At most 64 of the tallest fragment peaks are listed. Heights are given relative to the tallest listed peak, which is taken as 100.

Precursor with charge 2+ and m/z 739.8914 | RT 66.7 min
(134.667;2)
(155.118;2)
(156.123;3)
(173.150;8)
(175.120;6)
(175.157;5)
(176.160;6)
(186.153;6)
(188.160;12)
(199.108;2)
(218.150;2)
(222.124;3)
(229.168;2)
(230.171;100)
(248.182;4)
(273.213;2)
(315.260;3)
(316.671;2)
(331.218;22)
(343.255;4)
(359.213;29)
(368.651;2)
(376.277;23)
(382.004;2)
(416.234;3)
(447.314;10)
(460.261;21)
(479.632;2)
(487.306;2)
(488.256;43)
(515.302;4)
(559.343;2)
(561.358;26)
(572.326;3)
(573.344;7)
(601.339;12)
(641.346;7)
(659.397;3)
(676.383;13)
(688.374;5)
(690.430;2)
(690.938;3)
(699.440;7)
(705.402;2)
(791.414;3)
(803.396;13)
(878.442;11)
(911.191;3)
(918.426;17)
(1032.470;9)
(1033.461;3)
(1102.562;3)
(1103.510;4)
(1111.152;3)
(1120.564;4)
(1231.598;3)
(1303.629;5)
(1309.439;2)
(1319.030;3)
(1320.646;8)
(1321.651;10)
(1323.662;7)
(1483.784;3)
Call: (tmt)-EEISDDNAK(tmt) - 0.99
Mods: a TMT 6/10/11-plex tag on the N-terminus and a TMT 6/10/11-plex tag on K9; Elemental formula: C56[13C]8H105N13[15N]2O24; Monoisotopic mass: 1477.7666 Da; Backbone bonds with an ion: 8 of 8; Precursor neutral mass: 1477.768 Da
Ions assigned: 230.171 whole tag, 488.256 b2, 359.213 b1, 561.358 y3, 376.277 y1, 331.218 a1, 460.261 a2, 918.426 b6, 803.396 b5, 676.383 y4, 601.339 b3, 878.442 y6, 447.314 y2, 1032.470 b7, 573.344 a3, 688.374 b4, 1120.564 y8, 1103.510 b8, 791.414 y5, 1102.562 y8-H2O

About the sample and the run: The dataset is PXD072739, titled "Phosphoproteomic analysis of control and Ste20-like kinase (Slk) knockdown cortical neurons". Material from Mus musculus was analysed. The sample: material: cultured cortical neurons; time: 14-15 days in vitro; medium: Basal Medium Eagle with B-27, FBS, glucose, L-glutamine; extract: phosphopeptide enrichment; mixed conditions: control vector (channels 126-128C) and Slk knockdown shRNA (channels 129N-131). Digestion of the proteins employed trypsin. Mass spectrometer: Q Exactive. Fragmentation method: HCD.